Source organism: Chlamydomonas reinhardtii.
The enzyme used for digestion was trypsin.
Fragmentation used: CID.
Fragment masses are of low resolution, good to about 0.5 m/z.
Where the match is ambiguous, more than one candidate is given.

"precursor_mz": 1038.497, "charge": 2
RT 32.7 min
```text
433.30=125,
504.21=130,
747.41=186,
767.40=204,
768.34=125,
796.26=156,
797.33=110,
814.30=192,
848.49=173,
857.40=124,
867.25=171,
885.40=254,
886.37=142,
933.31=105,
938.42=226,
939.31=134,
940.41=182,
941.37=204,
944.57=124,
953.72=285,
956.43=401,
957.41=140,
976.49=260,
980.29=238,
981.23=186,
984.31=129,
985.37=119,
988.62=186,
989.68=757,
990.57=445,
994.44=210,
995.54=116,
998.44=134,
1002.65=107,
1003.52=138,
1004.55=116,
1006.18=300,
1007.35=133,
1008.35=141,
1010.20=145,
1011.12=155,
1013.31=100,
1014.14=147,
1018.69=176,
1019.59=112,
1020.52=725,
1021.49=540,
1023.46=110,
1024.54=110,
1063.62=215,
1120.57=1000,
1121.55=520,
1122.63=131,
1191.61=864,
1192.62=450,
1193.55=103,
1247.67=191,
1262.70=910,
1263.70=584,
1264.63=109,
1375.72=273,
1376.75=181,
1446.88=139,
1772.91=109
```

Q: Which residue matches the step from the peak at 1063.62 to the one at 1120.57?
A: The peaks are 56.95 apart, matching glycine (G) with residue mass 57.02.

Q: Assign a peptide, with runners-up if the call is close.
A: AVGGDDDALAAGSQTGSVAGAASK
Match confidence: 99%

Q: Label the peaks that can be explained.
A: 433.30 is y5, 504.21 is y6, 747.41 is y9, 796.26 is b9-H2O, 814.30 is b9, 848.49 is y10, 857.40 is a10, 885.40 is b10, 886.37 is b10 M+1, 938.42 is b11-H2O, 939.31 is b11-H2O M+1, 953.72 is y22++, 956.43 is b11, 957.41 is b11 M+1, 976.49 is y11, 1013.31 is b12, 1063.62 is y12, 1120.57 is y13, 1121.55 is y13 M+1, 1191.61 is y14, 1192.62 is y14 M+1, 1262.70 is y15, 1263.70 is y15 M+1, 1375.72 is y16, 1376.75 is y16 M+1, 1446.88 is y17

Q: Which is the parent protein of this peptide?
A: Uncharacterized protein (CHLRE_07g347800v5, A0A2K3DL47), residues 362 to 385.

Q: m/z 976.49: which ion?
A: m/z 976.49: y11, the last 11 residues (QTGSVAGAASK), charge 1+.